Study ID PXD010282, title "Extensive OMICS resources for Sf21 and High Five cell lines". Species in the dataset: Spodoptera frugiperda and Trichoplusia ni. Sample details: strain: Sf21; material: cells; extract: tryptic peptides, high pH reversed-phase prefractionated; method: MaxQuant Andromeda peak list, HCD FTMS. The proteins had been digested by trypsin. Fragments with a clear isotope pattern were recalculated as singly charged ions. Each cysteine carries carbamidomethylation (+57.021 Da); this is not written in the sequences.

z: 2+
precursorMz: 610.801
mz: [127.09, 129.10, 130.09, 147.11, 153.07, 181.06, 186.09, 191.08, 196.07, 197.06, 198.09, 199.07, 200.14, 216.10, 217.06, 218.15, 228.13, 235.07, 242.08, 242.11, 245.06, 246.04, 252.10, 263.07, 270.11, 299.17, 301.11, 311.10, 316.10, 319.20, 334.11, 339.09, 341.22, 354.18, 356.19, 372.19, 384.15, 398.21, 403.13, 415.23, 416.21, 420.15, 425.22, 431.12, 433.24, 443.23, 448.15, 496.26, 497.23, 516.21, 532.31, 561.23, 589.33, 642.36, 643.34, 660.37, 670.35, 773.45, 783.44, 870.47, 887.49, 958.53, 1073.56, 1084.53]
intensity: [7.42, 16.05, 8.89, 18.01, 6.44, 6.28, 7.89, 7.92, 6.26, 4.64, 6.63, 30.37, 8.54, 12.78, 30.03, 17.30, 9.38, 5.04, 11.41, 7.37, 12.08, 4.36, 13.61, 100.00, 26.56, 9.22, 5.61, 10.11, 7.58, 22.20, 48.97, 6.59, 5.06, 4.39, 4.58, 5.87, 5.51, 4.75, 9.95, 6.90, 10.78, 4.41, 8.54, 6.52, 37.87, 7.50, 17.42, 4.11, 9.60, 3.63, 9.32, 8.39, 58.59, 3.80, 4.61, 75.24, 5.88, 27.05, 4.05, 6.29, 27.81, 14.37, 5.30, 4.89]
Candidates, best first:
- M[+15.9949]DANLAGVNTAK - 99%
Calculated monoisotopic mass: 1219.5867 Da | Backbone bonds with an ion: 11 of 11 | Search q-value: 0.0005 | Neutral mass: 1219.587 Da
Fragment annotation: y1-H2O 129.10 | y1-NH3 130.09 | y1 147.11 | internal-AN 186.09 | internal-NT-H2O 198.09 | b2-CH4SO 199.07 | y2-H2O 200.14 | internal-NT 216.10 | y2 218.15 | internal-NL 228.13 | a2 235.07 | b2-H2O 245.06 | b2 263.07 | b3-CH4SO 270.11 | internal-ANL 299.17 | internal-DAN 301.11 | b3-H2O 316.10 | y3 319.20 | b3 334.11 | internal-LAGV 341.22 | internal-NLAG 356.19 | internal-GVNT 372.19 | b4-CH4SO 384.15 | y4-H2O 415.23 | y4-NH3 416.21 | a4 420.15 | b4-NH3 431.12 | y4 433.24 | b4 448.15 | b5-CH4SO 497.23 | y5 532.31 | b5 561.23 | y6 589.33 | y7-H2O 642.36 | y7-NH3 643.34 | y7 660.37 | y8 773.45 | y9-NH3 870.47 | y9 887.49 | y10 958.53 | y11 1073.56